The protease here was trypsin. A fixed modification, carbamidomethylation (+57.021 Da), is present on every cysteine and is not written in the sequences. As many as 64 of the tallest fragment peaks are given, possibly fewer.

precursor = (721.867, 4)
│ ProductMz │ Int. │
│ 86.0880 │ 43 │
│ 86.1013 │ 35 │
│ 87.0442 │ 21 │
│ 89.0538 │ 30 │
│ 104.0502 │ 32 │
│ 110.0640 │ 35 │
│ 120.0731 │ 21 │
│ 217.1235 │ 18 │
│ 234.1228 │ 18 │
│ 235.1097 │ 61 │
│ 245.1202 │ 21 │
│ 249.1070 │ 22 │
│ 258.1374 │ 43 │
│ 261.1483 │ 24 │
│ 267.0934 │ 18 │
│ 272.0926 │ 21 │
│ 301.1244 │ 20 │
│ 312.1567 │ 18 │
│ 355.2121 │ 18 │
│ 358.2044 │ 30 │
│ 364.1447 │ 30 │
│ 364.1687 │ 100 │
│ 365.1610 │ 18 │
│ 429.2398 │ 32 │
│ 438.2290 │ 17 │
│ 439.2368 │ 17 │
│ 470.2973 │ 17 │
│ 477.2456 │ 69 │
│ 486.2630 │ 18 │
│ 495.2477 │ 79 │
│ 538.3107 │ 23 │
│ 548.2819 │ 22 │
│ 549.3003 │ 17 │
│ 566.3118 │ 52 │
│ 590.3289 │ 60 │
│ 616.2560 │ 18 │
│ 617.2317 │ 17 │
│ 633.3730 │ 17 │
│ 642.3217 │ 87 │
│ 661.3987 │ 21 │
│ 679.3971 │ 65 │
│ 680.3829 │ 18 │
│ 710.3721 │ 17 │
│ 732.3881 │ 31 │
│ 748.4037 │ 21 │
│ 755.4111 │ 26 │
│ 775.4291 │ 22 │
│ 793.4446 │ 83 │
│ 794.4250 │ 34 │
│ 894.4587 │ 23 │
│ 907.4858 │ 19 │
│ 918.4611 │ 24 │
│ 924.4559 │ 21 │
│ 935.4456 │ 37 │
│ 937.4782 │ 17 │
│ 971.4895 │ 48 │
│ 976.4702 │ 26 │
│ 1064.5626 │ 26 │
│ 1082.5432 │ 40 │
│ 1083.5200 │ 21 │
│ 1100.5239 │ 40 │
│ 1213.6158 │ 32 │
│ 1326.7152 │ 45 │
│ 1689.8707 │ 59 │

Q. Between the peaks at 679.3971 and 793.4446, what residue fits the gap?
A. Gap: 114.0475 | Match: asparagine (N) | Residue mass: 114.0429

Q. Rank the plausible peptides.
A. HPFIAINMSAIPEHLLESELFGYQK
Confidence: 99%

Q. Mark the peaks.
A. 104.05 is imm. M; 438.23 is y3; 477.25 is y8-H2O²⁺; 495.25 is y4; 566.31 is b5; 590.33 is int(PEHLL); 642.32 is y5; 661.40 is b6-H2O; 679.40 is b6; 732.39 is y12²⁺; 748.40 is b20³⁺; 755.41 is y6; 775.43 is b7-H2O; 793.44 is b7; 937.48 is y16²⁺; 971.49 is y8; 1082.54 is b10; 1083.52 is y9-NH3; 1100.52 is y9; 1213.62 is y10; 1326.72 is y11; 1689.87 is y14